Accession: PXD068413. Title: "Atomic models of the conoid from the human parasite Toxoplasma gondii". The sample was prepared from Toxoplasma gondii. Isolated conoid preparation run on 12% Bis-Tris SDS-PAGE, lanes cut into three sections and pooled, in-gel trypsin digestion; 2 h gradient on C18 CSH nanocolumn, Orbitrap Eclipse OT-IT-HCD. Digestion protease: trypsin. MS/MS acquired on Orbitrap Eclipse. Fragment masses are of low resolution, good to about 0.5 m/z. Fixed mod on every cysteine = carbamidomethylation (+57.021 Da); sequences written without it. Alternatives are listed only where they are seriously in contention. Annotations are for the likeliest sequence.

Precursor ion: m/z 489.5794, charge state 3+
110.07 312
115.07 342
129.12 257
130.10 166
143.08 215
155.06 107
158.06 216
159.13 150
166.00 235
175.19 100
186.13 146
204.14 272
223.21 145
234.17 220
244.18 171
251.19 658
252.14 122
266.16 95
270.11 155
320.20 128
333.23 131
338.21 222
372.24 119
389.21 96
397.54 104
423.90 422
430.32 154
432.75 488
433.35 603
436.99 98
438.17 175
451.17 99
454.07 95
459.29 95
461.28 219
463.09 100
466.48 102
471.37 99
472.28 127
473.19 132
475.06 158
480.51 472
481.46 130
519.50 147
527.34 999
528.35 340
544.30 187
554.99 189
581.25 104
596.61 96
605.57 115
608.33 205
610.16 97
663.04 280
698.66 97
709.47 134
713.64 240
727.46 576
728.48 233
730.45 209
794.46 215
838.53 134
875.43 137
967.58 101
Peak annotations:
- 244.18: y2+ +PK
- 610.16: y5+ +QHT
- 709.47: y6+ +V
- 838.53: y7+ +E
- 519.50: y9++ +AQ
- 554.99: y10++ +A
- 605.57: y11++ +T
- 663.04: y12++ +D
- 698.66: y13++ +A
- 143.08: b2+ +AA
- 430.32: b5+ +DTA
- 251.19: b6++ +A
- 129.12: y1-H2O+
- 115.07: a2+
- 110.07: imm. H
Best hit: AADTAAQEVQHTPK (0.99)
Modified residues: none | Share of listed intensity explained: 24% | Bonds covered: 10 of 13 | Protein: Uncharacterized protein (TGME49_239087, A0A125YZ59) | Position in protein: 112-125 | Residues whose order the peaks leave open: Q10-T12, P13-K14